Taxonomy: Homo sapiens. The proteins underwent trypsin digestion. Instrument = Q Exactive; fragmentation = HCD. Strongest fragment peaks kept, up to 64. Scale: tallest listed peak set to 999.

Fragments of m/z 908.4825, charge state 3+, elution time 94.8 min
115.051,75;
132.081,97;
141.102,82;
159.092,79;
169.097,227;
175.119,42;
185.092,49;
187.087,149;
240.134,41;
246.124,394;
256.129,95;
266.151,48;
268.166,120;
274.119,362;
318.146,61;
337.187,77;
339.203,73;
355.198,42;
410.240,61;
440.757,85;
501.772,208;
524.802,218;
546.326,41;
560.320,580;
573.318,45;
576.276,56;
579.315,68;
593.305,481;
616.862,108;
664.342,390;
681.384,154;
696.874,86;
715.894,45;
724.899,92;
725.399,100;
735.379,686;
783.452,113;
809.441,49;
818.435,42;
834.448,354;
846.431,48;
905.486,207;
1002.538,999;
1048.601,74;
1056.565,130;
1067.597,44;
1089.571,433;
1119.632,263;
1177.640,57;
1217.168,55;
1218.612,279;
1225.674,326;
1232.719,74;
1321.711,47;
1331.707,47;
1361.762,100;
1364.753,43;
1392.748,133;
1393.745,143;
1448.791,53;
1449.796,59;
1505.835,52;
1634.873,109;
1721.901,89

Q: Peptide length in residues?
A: The peptide has 26 residues.

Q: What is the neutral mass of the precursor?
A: Evaluating 3 × (m/z − 1.00728) gives 2722.426 Da.

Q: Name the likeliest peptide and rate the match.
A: {"SWPGYVRPLPPAAIESPAVAAPAYSR": 0.99}

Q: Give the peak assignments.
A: y10 1002.538, y7 735.379, y5 593.305, y11 1089.571, a2 246.124, y6 664.342, b2 274.119, y8 834.448, y24++ 1225.674, y12 1218.612, int. PA 169.097, y10++ 501.772, y9 905.486, b13 isotope 1393.745, b13 1392.748, b9 1056.565, int. PAV 268.166, b15 1634.873, int. SPA 256.129, b16 1721.901, b13++ 696.874, int. PA-CO 141.102, imm. W 159.092, int. PPAA 337.187, int. PAVA 339.203, int. PPAAIE 579.315, int. PGY 318.146, int. PAVAA 410.240, y5-NH3 576.276, b14 1505.835, int. SP 185.092, int. PPA 266.151, b7 846.431, b12 1321.711, y13 1331.707, int. PGYVR 573.318, a13 1364.753, y1 175.119, int. SPAV 355.198, a7 818.435, int. PAA 240.134

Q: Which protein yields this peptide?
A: Heat shock protein beta-1 (HSPB1, P04792), residues 50 to 75.

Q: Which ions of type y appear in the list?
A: y1, y5, y6, y7, y8, y9, y10, y11, y12, y13 and y24.

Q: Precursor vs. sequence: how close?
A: The m/z calculates to 908.4816, so the error is +0.9 ppm.